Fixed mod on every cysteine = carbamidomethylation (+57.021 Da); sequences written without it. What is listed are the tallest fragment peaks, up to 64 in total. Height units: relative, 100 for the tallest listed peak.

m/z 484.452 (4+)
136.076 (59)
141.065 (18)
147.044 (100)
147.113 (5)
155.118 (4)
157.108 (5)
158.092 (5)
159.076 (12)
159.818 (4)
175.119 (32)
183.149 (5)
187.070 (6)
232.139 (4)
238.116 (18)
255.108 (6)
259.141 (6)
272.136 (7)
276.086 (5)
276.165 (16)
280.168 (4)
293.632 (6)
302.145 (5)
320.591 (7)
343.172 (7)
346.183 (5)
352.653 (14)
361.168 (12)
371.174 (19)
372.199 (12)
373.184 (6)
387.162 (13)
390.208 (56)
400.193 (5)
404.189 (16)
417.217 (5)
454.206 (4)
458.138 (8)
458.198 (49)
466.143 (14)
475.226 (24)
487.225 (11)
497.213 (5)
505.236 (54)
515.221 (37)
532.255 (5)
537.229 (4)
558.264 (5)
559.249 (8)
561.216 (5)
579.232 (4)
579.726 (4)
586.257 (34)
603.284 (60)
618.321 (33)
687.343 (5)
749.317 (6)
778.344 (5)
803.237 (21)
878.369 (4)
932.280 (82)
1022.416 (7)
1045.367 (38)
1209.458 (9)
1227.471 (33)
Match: ADRDQYELLCLDNTR and an iron(III) ion in place of three protons (+52.911 Da), position not fixed by the fragments (90%)
From protein: Serotransferrin (TF, P02787)
Species: Homo sapiens
Measured neutral mass: 1933.779 Da
Labelled peaks: 136.076: immonium Y, 390.208: y3, 505.236: y4, 458.198: b4, 515.221: int DRDQ, 586.257: b5, 618.321: y5, 175.119: y1, 276.165: y2, 466.143: b7++, 387.162: int DRD, 159.076: a2, 372.199: y3-H2O, 487.225: y4-H2O, 343.172: b3, 373.184: y3-NH3, 259.141: y2-NH3, 293.632: b5++, 749.317: b6, 187.070: b2, 778.344: y6, 157.108: y1-H2O, 158.092: y1-NH3, 558.264: a5, 400.193: int RDQ, 579.232: b9++

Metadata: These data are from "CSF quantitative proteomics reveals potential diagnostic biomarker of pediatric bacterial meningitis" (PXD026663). The specimen is from Homo sapiens. Conditions of this sample: material: cerebrospinal fluid. Digestion enzyme: trypsin. The instrument used was Q Exactive. Multiply charged fragments may be listed at their singly charged m/z, since the data were charge-deconvoluted.